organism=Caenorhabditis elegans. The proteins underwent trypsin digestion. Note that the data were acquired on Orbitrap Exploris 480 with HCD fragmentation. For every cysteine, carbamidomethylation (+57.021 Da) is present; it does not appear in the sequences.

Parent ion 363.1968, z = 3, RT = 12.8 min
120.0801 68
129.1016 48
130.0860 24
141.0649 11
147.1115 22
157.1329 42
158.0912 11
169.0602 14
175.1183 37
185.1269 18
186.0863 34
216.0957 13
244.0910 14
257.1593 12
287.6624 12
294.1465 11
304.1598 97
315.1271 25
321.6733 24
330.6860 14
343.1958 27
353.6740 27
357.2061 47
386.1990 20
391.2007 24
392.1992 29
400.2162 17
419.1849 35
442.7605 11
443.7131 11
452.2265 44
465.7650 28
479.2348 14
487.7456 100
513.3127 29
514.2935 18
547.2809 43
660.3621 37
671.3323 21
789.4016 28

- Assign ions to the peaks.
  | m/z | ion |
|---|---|
| 487.7456 | y8++ |
| 304.1598 | y2+ |
| 452.2265 | y7++ |
| 547.2809 | y4+ |
| 157.1329 | a2+ |
| 175.1183 | y1+ |
| 660.3621 | y5+ |
| 419.1849 | y3+ |
| 186.0863 | internal-AN |
| 789.4016 | y6+ |
| 315.1271 | internal-ANE |
| 386.1990 | y6-H2O++ |
| 185.1269 | b2+ |
| 244.0910 | internal-NE |
| 330.6860 | y5++ |
| 479.2348 | y8-NH3++ |
| 216.0957 | internal-NE-CO |
| 158.0912 | y1-NH3+ |
| 443.7131 | y7-NH3++ |

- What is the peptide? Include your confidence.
  1. LANELKDER - confident

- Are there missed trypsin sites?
  1, on the C-terminal side of K6.

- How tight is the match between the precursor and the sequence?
  The calculated m/z comes out at 363.1963, for an error of +1.5 ppm.

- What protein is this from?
  BRCA1-associated protein homolog 2 (brap-2, Q95QN6), residues 490 to 498.

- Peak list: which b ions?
  b2.